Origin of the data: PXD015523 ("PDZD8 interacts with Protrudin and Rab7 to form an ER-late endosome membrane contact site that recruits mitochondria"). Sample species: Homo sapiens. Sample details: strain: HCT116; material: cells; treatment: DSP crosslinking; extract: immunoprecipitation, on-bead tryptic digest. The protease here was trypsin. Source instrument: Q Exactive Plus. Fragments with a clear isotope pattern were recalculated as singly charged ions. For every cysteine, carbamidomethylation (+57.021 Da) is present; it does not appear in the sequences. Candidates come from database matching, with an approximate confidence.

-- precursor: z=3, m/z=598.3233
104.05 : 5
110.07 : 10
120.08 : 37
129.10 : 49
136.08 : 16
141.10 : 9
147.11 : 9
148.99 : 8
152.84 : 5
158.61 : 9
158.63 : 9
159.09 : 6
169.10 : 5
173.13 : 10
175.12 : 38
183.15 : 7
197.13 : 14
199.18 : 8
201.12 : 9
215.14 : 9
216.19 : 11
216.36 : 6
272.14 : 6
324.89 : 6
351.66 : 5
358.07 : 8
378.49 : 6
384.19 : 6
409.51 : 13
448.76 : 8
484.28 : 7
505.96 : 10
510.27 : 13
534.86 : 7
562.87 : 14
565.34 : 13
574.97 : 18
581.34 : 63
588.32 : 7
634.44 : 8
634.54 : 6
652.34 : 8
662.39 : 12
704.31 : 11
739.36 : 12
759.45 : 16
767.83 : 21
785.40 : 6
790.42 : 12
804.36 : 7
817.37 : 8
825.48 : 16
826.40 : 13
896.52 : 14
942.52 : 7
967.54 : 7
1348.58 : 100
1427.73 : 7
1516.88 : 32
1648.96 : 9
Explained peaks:
| m/z | ion |
|---|---|
| 175.12 | y(1) |
| 120.08 | F immonium |
| 825.48 | b(7) |
| 896.52 | b(8) |
| 510.27 | y(4) |
| 826.40 | y(8) |
| 739.36 | y(7) |
| 199.18 | a(2) |
| 448.76 | b(8)^2 |
| 652.34 | y(6) |
| 484.28 | b(9)^2 |
| 967.54 | b(9) |
Best match: LLREELAAASSAAFSTR
Assignment confidence: 90%
PTMs: none
Calculated monoisotopic mass: 1791.9479 Da
Error: +0.1 ppm
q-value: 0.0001
Taxon: Homo sapiens
Neutral mass: 1791.948 Da
Order not fixed by the main ion series: L1-A7, F14-T16